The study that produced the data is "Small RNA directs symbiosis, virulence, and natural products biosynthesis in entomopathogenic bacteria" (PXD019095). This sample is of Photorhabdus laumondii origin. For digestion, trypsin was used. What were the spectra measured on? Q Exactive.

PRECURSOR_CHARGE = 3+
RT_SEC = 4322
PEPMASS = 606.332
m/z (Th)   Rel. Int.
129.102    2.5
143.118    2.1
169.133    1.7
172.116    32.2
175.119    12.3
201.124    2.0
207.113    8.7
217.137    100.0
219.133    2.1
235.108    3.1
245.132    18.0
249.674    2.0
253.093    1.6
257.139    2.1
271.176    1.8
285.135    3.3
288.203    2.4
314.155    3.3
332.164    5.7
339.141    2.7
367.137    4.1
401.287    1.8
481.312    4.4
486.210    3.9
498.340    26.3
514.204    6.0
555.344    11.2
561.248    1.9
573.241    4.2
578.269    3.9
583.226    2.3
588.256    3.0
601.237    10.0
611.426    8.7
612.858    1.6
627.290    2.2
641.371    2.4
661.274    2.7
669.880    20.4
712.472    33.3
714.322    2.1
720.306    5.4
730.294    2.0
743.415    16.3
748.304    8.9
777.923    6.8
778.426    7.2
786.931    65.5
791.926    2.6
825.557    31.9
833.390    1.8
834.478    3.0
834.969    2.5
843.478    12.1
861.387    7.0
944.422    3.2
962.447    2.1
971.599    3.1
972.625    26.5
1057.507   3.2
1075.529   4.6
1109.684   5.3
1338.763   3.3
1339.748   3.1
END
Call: MLSFGGDHFITLPLLR
Match probability: 0.99
Other candidates: -
PTMs: none
Molecular formula: C85H133N21O21S
Calculated mass: 1815.9706 Da
Matched intensity: 77%
Species: Photorhabdus laumondii
Measured neutral mass: 1815.974 Da
Order not shown by the fragments: none
Interpreted peaks: 175.12 (y(1)) | 288.20 (y(2)) | 401.29 (y(3)) | 498.34 (y(4)) | 249.67 (y(4)^2) | 611.43 (y(5)) | 712.47 (y(6)) | 825.56 (y(7)) | 972.63 (y(8)) | 1109.68 (y(9)) | 555.34 (y(9)^2) | 612.86 (y(10)^2) | 641.37 (y(11)^2) | 1338.76 (y(12)) | 669.88 (y(12)^2) | 743.42 (y(13)^2) | 786.93 (y(14)^2) | 843.48 (y(15)^2) | 245.13 (b(2)) | 332.16 (b(3)) | 271.18 (y(2)-NH3) | 481.31 (y(4)-NH3) | 777.92 (y(14)-H2O^2) | 314.16 (b(3)-H2O) | 217.14 (a(2)) | 201.12 (int LS) | 207.11 (int SF-CO) | 235.11 (int SF) | 253.09 (int DH) | 257.14 (int HF-CO) | 285.14 (int HF) | 367.14 (int GGDH) | 778.43 (y(14)-H2O^2+i) | 1339.75 (y(12)+i)